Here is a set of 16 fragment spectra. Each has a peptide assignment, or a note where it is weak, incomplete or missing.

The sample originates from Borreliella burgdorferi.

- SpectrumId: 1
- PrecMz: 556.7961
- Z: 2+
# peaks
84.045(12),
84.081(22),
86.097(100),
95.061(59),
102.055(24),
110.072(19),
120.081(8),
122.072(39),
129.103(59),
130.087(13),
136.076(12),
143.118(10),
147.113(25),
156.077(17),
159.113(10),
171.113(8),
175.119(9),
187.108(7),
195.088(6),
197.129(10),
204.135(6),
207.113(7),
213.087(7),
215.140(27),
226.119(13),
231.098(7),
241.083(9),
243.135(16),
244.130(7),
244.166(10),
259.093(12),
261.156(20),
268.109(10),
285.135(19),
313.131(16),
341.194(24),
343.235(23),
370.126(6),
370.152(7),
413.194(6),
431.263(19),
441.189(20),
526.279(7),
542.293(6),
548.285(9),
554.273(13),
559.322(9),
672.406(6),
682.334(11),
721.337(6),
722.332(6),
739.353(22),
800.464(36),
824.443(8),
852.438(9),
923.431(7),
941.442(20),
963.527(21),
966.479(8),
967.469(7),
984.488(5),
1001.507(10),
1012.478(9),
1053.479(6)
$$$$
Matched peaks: 147.113 (y1), 261.156 (y2), 431.263 (y4), 682.334 (b5), 739.353 (b6), 852.438 (b7), 966.479 (b8), 129.103 (y1-H2O), 130.087 (y1-NH3), 244.130 (y2-NH3), 721.337 (b6-H2O), 824.443 (a7), 548.285 (prec-NH3(2+)), 84.045 (imm(E-H2O)), 84.081 (imm(K-NH3)), 86.097 (imm(L/I)), 102.055 (imm(E)), 110.072 (imm(H)), 967.469 (b8+i)
Possible identities: {"[Acetyl]-IIEHM[Oxidation]GINK": "high"}

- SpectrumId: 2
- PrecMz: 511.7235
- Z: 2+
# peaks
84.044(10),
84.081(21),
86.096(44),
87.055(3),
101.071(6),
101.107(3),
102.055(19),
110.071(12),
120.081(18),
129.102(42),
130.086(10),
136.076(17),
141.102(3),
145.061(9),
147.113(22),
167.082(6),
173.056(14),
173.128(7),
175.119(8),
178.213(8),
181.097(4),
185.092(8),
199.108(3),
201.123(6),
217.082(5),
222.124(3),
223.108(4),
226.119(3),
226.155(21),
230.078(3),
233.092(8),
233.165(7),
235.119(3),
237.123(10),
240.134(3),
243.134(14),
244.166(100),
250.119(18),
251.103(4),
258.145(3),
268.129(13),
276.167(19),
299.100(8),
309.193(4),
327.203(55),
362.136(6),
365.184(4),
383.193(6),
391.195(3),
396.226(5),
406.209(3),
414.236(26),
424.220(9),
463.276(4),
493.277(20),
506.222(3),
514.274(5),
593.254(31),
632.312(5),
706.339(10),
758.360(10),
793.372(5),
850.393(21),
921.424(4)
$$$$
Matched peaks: 175.119 (y1), 276.167 (y2), 391.195 (y3), 506.222 (y4), 593.254 (y5), 706.339 (y6), 793.372 (y7), 850.393 (y8), 84.044 (imm(E-H2O)), 86.096 (imm(L/I)), 102.055 (imm(E))
Possible identities: {"[Acetyl]-EGSISDDTR isolated at M+1": "high"}

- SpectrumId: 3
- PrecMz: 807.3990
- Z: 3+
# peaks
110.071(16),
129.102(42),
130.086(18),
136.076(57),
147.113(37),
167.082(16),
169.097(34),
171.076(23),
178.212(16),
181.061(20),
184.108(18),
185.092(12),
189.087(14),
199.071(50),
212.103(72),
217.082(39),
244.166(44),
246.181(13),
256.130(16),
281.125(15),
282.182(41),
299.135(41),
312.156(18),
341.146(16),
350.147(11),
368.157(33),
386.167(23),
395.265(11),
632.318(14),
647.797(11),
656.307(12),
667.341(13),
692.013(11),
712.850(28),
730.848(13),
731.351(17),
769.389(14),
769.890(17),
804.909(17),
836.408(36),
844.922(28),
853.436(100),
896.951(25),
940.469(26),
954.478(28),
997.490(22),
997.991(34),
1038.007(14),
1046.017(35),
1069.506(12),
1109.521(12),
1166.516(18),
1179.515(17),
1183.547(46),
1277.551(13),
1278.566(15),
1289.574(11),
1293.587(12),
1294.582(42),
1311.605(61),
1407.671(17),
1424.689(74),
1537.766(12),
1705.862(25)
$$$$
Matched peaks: -
Possible identities: unidentified

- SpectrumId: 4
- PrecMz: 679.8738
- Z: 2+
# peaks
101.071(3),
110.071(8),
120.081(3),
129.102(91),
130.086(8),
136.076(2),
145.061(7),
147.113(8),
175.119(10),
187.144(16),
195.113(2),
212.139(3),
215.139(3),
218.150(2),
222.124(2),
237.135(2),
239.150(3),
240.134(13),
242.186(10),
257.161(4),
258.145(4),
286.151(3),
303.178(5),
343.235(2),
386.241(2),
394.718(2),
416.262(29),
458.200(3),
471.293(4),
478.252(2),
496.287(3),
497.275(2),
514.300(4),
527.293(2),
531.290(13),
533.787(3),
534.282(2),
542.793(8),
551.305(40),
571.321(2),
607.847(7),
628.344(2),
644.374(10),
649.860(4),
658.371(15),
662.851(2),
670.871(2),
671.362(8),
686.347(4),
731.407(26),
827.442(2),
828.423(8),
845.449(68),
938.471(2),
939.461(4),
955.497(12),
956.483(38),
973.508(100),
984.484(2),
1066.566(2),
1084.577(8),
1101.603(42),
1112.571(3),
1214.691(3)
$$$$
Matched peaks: 175.119 (y1), 303.178 (y2), 416.262 (y3), 531.290 (y4), 644.374 (y5), 731.407 (y6), 845.449 (y7), 973.508 (y8), 1101.603 (y9), 551.305 (y9(2+)), 1214.691 (y10), 607.847 (y10(2+)), 286.151 (y2-NH3), 828.423 (y7-NH3), 955.497 (y8-H2O), 956.483 (y8-NH3), 478.252 (y8-H2O(2+)), 1084.577 (y9-NH3), 542.793 (y9-NH3(2+)), 242.186 (int IK), 257.161 (int KQ), 101.071 (imm(Q))
Possible identities: {"[Acetyl]-TIKQNSIDLQR isolated at M+1": "very high"}

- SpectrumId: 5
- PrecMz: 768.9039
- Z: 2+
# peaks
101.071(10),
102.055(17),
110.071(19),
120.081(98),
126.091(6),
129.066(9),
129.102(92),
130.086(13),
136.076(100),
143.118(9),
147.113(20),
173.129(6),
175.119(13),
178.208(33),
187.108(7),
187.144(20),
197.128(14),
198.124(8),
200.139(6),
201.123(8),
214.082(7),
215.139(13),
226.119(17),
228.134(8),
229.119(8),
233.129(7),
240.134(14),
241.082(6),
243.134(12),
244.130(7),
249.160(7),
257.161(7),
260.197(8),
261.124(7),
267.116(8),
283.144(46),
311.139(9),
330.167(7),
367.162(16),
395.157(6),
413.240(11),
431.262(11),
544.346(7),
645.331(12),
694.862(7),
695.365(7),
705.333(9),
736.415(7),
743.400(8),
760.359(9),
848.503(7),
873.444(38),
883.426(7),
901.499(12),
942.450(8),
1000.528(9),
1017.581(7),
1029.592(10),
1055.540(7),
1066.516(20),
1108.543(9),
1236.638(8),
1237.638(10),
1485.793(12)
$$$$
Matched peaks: -
Possible identities: not identified

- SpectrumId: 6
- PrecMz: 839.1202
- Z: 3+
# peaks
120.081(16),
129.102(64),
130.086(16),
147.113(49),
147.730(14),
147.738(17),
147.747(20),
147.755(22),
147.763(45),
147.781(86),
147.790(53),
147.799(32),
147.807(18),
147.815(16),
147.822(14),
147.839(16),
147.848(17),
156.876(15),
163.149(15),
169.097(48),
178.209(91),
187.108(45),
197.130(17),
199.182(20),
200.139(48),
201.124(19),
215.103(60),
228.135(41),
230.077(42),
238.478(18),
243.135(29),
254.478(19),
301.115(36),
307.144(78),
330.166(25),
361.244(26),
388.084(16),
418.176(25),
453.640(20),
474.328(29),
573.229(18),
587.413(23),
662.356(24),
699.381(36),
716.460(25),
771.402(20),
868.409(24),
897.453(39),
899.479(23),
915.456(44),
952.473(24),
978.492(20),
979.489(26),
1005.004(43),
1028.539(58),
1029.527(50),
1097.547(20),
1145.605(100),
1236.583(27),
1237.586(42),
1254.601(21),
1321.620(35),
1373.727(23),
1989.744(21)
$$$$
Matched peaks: -
Possible identities: not identified

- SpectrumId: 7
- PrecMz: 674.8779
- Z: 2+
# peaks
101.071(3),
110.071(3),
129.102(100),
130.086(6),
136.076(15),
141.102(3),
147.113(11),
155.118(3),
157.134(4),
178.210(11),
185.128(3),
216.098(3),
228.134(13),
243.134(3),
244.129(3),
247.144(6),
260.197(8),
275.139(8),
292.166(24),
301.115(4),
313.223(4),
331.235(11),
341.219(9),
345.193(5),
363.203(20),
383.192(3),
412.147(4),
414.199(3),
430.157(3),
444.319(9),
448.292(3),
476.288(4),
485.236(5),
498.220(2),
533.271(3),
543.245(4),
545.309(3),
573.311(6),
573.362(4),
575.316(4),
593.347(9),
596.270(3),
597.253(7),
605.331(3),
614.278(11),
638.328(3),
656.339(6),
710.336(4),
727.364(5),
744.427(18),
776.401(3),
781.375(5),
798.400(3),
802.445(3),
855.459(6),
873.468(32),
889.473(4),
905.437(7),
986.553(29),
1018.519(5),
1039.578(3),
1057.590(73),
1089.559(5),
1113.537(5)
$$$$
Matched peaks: -
Possible identities: no reliable match

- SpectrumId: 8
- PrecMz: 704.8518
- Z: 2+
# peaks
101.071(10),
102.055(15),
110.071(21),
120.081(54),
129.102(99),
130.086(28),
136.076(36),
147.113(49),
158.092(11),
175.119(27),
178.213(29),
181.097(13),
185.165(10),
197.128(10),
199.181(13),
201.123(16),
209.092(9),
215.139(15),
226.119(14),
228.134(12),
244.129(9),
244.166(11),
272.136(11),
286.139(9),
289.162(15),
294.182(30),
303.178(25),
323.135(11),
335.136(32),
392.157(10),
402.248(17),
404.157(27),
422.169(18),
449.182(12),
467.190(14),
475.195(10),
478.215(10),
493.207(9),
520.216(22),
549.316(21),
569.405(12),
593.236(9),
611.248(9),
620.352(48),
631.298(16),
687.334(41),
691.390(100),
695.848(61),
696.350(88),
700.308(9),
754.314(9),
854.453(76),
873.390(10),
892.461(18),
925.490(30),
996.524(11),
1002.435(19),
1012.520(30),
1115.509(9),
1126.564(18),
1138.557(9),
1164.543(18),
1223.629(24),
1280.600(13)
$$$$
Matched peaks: 147.113 (y1), 294.182 (y2), 892.461 (y7), 1280.600 (y10), 244.129 (b2), 404.157 (b3), 631.298 (b5), 873.390 (b7), 1002.435 (b8), 1115.509 (b9), 129.102 (y1-H2O), 130.086 (y1-NH3), 226.119 (b2-H2O), 493.207 (b8-NH3(2+)), 695.848 (prec-H2O(2+)), 696.350 (prec-NH3(2+)), 101.071 (imm(Q)), 102.055 (imm(E)), 120.081 (imm(F))
Possible identities: {"KDC[Carbamidomethyl]INNQELFK": "very high"}

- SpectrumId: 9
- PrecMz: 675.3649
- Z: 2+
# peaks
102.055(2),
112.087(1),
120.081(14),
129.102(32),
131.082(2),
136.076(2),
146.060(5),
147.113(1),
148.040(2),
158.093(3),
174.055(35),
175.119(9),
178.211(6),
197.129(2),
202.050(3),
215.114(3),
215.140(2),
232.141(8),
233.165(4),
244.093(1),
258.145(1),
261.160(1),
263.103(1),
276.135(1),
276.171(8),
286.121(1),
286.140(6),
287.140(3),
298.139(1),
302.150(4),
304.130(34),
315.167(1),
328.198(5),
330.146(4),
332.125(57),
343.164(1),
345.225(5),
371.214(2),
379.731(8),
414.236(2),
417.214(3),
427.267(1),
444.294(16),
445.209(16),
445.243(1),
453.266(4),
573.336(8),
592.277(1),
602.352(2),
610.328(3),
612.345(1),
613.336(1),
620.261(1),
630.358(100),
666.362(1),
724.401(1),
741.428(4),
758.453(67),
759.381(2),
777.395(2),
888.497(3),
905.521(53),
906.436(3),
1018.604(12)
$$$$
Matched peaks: -
Possible identities: unidentified

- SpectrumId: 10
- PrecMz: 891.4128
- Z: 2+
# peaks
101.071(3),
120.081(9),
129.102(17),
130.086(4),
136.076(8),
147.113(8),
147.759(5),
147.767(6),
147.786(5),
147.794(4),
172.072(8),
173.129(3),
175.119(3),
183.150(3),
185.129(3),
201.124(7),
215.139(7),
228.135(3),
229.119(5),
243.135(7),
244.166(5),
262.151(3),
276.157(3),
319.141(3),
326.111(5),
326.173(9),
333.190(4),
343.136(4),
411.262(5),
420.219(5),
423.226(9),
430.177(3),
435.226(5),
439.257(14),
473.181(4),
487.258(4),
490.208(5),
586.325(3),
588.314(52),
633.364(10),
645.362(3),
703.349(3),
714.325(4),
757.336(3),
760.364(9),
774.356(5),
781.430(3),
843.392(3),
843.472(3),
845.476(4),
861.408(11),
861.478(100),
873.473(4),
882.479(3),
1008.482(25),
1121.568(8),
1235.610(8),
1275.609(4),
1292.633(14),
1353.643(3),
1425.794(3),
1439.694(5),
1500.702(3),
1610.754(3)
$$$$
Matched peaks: 175.119 (y1), 262.151 (y2), 333.190 (y3), 420.219 (y4), 588.314 (y6), 703.349 (y7), 760.364 (y8), 861.408 (y9), 1008.482 (y10), 1121.568 (y11), 1235.610 (y12), 1292.633 (y13), 1439.694 (y14), 343.136 (b3), 490.208 (b4), 774.356 (b7), 843.392 (y9-H2O), 1275.609 (y13-NH3), 326.111 (b3-NH3), 473.181 (b4-NH3), 757.336 (b7-NH3), 319.141 (int FGN), 101.071 (imm(Q)), 120.081 (imm(F))
Possible identities: {"[Acetyl]-QGN[Deamidated]FGNLFTGDPASASR": "high", "[Acetyl]-Q[Deamidated]GNFGNLFTGDPASASR": "very low"}
Same sequence; the site is what is uncertain.

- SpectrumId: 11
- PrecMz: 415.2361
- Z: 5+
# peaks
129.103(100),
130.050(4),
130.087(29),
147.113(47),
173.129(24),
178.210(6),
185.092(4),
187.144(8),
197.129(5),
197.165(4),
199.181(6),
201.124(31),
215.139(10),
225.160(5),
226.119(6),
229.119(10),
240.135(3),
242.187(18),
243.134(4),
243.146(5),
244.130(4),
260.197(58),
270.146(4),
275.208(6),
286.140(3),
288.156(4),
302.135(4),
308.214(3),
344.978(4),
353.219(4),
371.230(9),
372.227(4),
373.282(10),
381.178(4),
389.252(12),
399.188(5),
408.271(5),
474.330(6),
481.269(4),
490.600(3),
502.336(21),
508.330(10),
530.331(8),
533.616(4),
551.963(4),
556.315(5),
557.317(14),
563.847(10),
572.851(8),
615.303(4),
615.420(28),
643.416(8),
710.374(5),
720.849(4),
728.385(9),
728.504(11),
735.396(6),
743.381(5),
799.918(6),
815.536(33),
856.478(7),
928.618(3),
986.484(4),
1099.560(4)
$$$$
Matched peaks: -
Possible identities: not identified

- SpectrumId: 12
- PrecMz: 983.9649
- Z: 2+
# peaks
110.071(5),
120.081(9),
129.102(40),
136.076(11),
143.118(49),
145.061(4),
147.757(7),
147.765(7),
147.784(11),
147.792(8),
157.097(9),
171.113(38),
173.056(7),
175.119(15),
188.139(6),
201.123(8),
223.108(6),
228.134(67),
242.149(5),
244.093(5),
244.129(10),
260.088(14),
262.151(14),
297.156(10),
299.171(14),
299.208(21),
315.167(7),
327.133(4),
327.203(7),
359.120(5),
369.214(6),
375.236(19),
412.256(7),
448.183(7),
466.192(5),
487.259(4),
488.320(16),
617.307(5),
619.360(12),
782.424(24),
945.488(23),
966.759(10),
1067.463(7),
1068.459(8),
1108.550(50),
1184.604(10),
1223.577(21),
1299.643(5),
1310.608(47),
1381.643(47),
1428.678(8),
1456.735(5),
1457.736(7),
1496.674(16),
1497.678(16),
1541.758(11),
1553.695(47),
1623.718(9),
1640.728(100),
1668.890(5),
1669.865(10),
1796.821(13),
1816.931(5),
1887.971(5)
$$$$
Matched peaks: -
Possible identities: no confident match

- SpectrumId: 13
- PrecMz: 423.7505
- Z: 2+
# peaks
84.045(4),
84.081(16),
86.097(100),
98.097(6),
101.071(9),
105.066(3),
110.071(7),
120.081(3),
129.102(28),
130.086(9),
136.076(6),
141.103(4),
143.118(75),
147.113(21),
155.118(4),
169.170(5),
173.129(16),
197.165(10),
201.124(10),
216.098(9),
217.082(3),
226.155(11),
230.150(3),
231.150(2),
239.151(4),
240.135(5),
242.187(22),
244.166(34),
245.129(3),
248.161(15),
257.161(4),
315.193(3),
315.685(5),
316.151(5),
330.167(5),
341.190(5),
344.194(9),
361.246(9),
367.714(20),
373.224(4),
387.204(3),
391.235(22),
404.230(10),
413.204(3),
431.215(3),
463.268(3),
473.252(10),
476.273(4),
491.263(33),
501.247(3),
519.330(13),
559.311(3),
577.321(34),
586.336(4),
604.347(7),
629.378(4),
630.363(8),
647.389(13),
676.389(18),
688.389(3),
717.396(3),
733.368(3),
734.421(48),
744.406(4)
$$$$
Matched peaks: -
Possible identities: none found

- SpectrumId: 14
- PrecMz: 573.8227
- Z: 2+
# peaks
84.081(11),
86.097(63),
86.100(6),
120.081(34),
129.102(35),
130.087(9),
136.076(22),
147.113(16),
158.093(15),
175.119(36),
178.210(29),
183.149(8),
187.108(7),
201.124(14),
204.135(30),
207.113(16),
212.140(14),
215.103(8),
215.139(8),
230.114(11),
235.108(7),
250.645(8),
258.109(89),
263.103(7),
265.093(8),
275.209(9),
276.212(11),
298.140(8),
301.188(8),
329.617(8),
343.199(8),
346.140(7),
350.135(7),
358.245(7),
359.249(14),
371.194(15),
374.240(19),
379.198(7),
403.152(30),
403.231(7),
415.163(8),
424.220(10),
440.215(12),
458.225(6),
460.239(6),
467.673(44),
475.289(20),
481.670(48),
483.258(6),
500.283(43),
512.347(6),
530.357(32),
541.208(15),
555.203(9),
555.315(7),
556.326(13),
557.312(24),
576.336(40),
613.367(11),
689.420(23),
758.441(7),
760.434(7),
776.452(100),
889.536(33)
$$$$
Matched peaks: 147.113 (y1), 204.135 (y2), 374.240 (y4), 475.289 (y5), 576.336 (y6), 689.420 (y7), 776.452 (y8), 889.536 (y9), 129.102 (y1-H2O), 130.087 (y1-NH3), 187.108 (y2-NH3), 758.441 (y8-H2O), 84.081 (imm(K-NH3)), 86.097 (imm(L/I))
Possible identities: {"[Acetyl]-DVISLTTGIGK isolated at M+1": "high"}

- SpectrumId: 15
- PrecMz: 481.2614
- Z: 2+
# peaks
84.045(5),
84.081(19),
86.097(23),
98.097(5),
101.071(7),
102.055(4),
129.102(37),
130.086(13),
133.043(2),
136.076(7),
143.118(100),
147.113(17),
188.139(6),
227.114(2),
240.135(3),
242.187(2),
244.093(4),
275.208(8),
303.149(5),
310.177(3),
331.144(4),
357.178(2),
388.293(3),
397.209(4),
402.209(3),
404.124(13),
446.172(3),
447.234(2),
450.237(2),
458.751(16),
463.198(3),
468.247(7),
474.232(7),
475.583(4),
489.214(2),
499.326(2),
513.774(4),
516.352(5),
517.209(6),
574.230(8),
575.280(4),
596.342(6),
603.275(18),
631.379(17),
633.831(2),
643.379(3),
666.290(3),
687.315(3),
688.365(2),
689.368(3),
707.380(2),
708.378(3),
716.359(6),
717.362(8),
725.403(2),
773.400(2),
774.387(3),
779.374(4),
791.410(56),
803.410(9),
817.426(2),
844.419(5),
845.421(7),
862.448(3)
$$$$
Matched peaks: -
Possible identities: unassigned

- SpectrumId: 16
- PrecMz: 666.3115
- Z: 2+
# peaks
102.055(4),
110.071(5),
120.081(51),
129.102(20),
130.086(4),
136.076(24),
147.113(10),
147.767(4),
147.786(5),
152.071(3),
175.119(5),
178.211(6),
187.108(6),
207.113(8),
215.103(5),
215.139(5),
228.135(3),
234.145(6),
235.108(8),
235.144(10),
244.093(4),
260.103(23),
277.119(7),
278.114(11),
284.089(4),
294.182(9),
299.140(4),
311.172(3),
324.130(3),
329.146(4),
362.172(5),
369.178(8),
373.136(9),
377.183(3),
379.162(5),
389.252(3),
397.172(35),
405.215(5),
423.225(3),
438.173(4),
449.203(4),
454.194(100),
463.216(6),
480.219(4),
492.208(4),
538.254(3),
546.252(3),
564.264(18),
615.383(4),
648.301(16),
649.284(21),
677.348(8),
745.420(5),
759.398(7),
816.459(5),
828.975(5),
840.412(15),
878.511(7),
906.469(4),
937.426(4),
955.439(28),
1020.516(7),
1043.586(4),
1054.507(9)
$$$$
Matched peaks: 147.113 (y1), 234.145 (y2), 463.216 (y4), 564.264 (y5), 677.348 (y6), 840.412 (y7), 955.439 (y8), 1054.507 (y9), 277.119 (b2), 129.102 (y1-H2O), 130.086 (y1-NH3), 546.252 (y5-H2O), 937.426 (y8-H2O), 102.055 (a1), 362.172 (int FVD), 120.081 (imm(F)), 136.076 (imm(Y))
Possible identities: {"[Acetyl]-SFVDYLTNDSK isolated at M+1": "very high"}